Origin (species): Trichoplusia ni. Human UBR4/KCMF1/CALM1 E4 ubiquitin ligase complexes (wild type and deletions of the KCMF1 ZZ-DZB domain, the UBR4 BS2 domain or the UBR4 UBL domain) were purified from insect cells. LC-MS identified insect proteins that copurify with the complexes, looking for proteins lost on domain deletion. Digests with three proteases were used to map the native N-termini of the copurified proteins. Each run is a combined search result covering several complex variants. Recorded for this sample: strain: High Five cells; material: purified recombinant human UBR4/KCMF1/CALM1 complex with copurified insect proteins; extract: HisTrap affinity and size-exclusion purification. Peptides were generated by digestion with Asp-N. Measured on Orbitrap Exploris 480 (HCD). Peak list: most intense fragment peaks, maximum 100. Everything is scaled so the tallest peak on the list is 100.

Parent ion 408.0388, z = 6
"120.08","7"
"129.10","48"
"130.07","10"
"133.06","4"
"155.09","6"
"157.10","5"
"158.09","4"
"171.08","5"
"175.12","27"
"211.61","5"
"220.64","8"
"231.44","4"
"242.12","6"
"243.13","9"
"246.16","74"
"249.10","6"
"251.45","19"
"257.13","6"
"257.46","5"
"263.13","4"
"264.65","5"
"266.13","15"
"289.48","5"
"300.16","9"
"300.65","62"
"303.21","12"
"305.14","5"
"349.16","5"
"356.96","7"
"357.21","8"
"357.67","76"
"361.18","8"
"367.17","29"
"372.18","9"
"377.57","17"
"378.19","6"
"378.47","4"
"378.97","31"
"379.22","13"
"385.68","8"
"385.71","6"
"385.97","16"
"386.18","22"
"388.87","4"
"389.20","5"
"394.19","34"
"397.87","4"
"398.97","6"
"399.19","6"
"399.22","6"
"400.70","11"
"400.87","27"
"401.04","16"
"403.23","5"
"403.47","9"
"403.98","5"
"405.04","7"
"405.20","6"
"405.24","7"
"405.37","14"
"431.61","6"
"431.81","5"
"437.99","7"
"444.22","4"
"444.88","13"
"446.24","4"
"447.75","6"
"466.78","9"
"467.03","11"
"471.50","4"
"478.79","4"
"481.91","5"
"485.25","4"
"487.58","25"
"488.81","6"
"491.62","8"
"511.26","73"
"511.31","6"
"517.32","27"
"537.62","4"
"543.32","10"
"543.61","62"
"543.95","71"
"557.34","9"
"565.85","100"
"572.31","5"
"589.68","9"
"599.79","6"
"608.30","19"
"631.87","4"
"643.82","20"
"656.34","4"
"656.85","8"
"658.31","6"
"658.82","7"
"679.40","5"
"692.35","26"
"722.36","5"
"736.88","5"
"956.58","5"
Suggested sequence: DRRGDNTPAKAERRSWGEDAR
Assignment confidence: 0.99
Intensity explained: 40%; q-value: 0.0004; Precursor neutral mass: 2442.189 Da; Order taken from the database: R2-G4, A11-E12, R13-E18
What each peak is: y1-17 158.09; y1 175.12; b4^2 243.13; y2 246.16; b5^2 300.65; b6-17^2 349.16; b6^2 357.67; y3 361.18; y9^3 378.19; y20^6 388.87; b7-18^2 399.19; parent-18^6 405.04; parent-17^6 405.20; parent-17^6 isotope 405.37; y11^3 444.88; y12^3 487.58; y13^3 511.26; y14^3 543.61; y14^3 isotope 543.95; y11-17^2 658.31; y11-17^2 isotope 658.82; y12-17^2 722.36